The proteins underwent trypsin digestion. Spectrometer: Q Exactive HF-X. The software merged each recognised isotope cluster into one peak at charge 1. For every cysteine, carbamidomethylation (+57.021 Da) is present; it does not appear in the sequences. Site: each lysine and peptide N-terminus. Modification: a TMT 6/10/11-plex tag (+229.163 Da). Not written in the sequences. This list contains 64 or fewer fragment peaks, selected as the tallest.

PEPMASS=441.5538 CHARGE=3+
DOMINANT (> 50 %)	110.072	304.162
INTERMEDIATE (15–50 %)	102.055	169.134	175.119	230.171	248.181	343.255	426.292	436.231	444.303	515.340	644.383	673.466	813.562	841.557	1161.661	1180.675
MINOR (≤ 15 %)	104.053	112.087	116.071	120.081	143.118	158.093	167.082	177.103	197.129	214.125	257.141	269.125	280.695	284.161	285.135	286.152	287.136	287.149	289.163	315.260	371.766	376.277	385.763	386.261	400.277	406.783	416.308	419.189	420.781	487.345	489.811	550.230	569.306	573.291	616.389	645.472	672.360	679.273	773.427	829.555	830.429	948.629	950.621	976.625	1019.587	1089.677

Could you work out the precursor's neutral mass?
(m/z − 1.00728) × 3 = 1321.640 Da.

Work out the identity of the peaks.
{"304.162": "y2", "175.119": "y1", "230.171": "whole tag", "444.303": "b2", "102.055": "immonium E", "515.340": "b3", "343.255": "b1", "426.292": "b2-H2O", "644.383": "b4", "419.189": "y3", "315.260": "a1", "487.345": "a3", "104.053": "immonium M", "550.230": "y4", "158.093": "y1-NH3", "679.273": "y5", "616.389": "a4", "286.152": "y2-H2O", "112.087": "immonium R-NH3", "416.308": "a2", "287.136": "y2-NH3", "773.427": "b5"}

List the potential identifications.
LTAEEMDER, secure

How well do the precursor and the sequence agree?
theoretical_mz=441.5535; error=+0.7 ppm.

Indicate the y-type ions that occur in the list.
y1, y2, y3, y4 and y5.

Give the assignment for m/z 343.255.
Ion: b1. m/z: 343.255. Corresponds to the first residue (L), charge 1+.